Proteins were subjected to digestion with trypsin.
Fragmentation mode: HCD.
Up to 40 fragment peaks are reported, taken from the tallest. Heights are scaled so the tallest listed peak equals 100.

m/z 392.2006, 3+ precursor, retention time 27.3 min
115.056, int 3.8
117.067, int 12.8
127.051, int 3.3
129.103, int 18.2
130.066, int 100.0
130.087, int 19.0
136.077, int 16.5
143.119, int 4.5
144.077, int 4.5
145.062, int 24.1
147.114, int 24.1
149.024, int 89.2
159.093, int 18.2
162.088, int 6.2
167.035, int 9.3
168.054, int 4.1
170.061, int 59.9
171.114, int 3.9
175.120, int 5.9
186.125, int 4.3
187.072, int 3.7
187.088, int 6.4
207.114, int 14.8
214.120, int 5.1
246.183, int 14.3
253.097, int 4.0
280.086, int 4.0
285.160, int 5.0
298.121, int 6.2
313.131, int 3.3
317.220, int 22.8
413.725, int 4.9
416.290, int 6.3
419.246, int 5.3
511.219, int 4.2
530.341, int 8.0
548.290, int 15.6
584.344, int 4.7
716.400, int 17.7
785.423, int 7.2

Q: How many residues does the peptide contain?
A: Length: 11 residues.

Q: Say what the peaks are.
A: 147.114 = y1, 246.183 = y2, 317.220 = y3, 416.290 = y4, 716.400 = y7, 145.062 = b2, 129.103 = y1-H2O, 130.087 = y1-NH3, 413.725 = y8-H2O^2, 127.051 = b2-H2O, 313.131 = b3-H2O, 117.067 = a2, 285.160 = int. NVA, 159.093 = W immonium

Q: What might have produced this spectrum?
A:
  GSWQGENVAVK (99%)

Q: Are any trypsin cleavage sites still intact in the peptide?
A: No missed cleavages.

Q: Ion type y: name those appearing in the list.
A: y1, y2, y3, y4 and y7.

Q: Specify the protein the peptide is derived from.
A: Activin receptor type-1 (ACVR1, Q04771), residues 225 to 235.